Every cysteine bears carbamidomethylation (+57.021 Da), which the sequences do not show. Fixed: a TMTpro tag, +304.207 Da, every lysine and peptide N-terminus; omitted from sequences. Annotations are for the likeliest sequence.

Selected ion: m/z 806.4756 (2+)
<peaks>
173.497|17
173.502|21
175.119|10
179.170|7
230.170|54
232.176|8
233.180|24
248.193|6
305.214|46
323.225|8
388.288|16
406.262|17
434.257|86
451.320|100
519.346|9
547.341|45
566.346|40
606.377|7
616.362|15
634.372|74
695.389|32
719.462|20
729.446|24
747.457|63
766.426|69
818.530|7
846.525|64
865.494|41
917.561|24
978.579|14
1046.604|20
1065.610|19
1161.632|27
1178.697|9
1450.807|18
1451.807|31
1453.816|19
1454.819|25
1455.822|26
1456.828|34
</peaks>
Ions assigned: 451.32 is y1, 566.35 is y2, 695.39 is y3, 766.43 is y4, 865.49 is y5, 978.58 is y6, 1065.61 is y7, 1178.70 is y8, 434.26 is b1, 547.34 is b2, 634.37 is b3, 747.46 is b4, 846.53 is b5, 917.56 is b6, 1046.60 is b7, 1161.63 is b8, 616.36 is b3-H2O, 729.45 is b4-H2O, 406.26 is a1, 519.35 is a2, 606.38 is a3, 719.46 is a4, 818.53 is a5, 305.21 is tag ion
Hits:
1. ELSIVAEDK [firm, 99%]
Precursor mass error: -0.6 ppm; Cleavages seen: 8 of 8; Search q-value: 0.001

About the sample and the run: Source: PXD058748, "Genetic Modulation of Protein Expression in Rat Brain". The sample originates from Rattus norvegicus. Recorded for this sample: material: whole brain. Digestion of the proteins employed trypsin. Spectra were acquired by HCD fragmentation; the instrument was Orbitrap Fusion.